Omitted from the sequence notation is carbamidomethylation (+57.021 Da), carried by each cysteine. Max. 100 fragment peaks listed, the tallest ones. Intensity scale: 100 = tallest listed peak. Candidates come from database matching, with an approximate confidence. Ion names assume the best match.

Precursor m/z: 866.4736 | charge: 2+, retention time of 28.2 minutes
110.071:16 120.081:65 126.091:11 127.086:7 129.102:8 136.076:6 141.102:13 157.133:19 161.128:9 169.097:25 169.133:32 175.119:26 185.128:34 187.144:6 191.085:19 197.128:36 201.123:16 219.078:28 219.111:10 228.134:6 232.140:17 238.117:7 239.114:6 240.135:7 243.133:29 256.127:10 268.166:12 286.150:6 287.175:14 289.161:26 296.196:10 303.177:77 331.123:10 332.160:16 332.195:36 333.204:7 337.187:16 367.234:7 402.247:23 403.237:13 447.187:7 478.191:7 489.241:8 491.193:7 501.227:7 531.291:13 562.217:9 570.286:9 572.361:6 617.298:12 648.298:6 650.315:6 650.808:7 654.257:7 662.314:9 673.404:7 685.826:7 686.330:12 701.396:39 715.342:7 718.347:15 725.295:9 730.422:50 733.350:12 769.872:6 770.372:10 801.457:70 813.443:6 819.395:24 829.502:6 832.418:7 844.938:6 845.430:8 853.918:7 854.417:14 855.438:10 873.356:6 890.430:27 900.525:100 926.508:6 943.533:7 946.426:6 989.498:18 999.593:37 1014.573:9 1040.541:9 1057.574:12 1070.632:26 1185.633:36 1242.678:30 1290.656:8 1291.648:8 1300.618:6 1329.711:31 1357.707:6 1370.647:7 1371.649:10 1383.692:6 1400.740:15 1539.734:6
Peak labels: y1 at 175.119 | y2 at 232.140 | y3 at 303.177 | y4 at 402.247 | y6 at 673.404 | y7 at 730.422 | y8 at 801.457 | y9 at 900.525 | y10 at 999.593 | y11 at 1070.632 | y13 at 1242.678 | y14 at 1329.711 | y15 at 1400.740 | b2 at 185.128 | b3 at 332.195 | b4 at 403.237 | b7 at 662.314 | b8 at 733.350 | b9 at 832.418 | y3-NH3 at 286.150 | b8-H2O at 715.342 | a2 at 157.133 | internal FA at 219.111 | internal VAG at 228.134 | internal ASGD at 331.123 | imm(F) at 120.081 | imm(K(ac)-NH3) at 126.091
Candidates, best first:
1. ALFASGDAVVAGTK(ac)VAGR	99%
Monoisotopic mass: 1730.9315 Da; Error: +0.6 ppm; Share of listed intensity explained: 47%; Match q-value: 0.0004; Protein: Pyridoxal-dependent decarboxylase (desA, Q9L072); Taxon: Streptomyces coelicolor; Neutral mass: 1730.933 Da; Residues the ladder does not order: A1-L2, G6-D7, T13-K14

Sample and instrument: Species of origin: Streptomyces coelicolor. Sample conditions: strain: M145; material: mycelium cells; medium: TSB with 50 mM glucose; time: log phase, 2 days. Digestion: trypsin. Mass spectrometer: Q Exactive HF-X. Fragmentation method: HCD.